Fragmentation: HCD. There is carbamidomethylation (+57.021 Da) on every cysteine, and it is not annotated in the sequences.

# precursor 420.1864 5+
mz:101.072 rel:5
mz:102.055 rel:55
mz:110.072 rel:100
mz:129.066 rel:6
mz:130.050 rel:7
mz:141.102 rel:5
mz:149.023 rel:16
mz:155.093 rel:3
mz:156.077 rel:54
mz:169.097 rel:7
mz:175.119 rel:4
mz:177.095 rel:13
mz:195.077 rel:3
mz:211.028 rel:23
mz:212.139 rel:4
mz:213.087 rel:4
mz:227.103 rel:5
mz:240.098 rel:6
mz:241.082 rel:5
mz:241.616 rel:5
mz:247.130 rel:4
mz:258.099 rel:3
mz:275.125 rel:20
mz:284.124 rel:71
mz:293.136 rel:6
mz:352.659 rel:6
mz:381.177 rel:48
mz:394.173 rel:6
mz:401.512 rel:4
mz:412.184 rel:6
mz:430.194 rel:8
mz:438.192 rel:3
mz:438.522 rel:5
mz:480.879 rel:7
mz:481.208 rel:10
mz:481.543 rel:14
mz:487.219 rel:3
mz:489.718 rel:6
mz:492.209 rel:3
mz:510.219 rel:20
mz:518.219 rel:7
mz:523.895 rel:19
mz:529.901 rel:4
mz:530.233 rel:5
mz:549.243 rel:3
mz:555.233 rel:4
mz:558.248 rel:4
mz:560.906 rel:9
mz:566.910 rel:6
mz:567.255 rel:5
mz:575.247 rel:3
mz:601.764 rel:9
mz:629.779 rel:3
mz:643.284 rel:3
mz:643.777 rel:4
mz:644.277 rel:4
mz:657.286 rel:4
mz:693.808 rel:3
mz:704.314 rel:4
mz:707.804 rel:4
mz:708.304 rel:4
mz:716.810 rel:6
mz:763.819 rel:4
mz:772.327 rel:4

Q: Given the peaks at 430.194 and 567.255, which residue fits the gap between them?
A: The distance between the peaks is 137.061, which fits the residue mass of histidine (H), 137.059.

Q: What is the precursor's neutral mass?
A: The m/z less the proton mass (1.00728), all multiplied by 5, is 2095.896 Da.

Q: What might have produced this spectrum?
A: PADPEEQQSHHHHHHHH
Conf.: confident, 99%

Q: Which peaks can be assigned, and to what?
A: 156.08 y1, 293.14 y2, 430.19 y3, 567.26 y4, 704.31 y5, 352.66 y5++, 489.72 y7++, 558.25 y8++, 601.76 y9++, 401.51 y9+++, 529.90 y12+++, 169.10 b2, 284.12 b3, 381.18 b4, 510.22 b5, 275.13 y2-H2O, 412.18 y3-H2O, 549.24 y4-H2O, 657.29 y10-NH3++, 492.21 b5-H2O, 141.10 a2, 213.09 internal DP, 227.10 internal PE, 101.07 Imm-Q, 102.06 Imm-E, 110.07 Imm-H, 530.23 y12+++ isotope

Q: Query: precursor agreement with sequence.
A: Against the calculated m/z of 420.1844, the error is +4.7 ppm.

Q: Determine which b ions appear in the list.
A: b2, b3, b4 and b5.